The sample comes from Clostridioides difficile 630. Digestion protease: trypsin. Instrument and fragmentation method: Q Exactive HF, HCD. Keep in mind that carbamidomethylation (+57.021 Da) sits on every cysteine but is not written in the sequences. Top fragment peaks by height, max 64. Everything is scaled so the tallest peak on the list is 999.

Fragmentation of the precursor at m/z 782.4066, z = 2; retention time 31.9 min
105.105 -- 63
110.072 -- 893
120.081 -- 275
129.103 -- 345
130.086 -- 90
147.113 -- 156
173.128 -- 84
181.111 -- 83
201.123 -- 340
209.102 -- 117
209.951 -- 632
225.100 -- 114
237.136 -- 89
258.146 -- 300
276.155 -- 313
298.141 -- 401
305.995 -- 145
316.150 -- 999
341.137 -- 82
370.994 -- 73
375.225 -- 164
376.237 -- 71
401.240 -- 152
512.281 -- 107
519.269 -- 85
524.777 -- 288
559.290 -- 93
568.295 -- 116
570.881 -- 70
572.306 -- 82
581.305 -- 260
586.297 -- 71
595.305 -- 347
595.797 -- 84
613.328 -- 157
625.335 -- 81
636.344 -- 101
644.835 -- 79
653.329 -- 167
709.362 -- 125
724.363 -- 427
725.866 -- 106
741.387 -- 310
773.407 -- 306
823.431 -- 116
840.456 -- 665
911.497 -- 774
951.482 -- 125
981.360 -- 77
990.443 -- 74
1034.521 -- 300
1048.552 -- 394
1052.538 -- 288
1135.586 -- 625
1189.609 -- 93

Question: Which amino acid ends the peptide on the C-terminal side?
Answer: Lysine, symbol K.

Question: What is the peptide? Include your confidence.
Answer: LSDISHAVQTHVEK
Reliability: confident

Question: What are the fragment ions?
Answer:
- 147.113: y1
- 276.155: y2
- 375.225: y3
- 512.281: y4
- 613.328: y5
- 741.387: y6
- 840.456: y7
- 911.497: y8
- 1048.552: y9
- 524.777: y9++
- 1135.586: y10
- 568.295: y10++
- 725.866: y13++
- 201.123: b2
- 316.150: b3
- 653.329: b6
- 724.363: b7
- 823.431: b8
- 951.482: b9
- 1052.538: b10
- 1189.609: b11
- 595.305: b11++
- 644.835: b12++
- 709.362: b13++
- 129.103: y1-H2O
- 130.086: y1-NH3
- 258.146: y2-H2O
- 559.290: y10-H2O++
- 298.141: b3-H2O
- 1034.521: b10-H2O
- 586.297: b11-H2O++
- 173.128: a2
- 773.407: prec-H2O++
- 209.102: internal HA
- 225.100: internal SH
- 237.136: internal HV
- 110.072: imm H

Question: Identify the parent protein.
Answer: Methionine aminopeptidase (map1, Q18CI4), residues 143 to 156.

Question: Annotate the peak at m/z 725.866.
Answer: Peak at m/z 725.866, assigned y13++: the last 13 residues (SDISHAVQTHVEK), charge 2+.

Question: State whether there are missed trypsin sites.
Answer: Zero.

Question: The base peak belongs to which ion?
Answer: m/z 316.150 is assigned as b3, that is, the first 3 residues (LSD), charge 1+.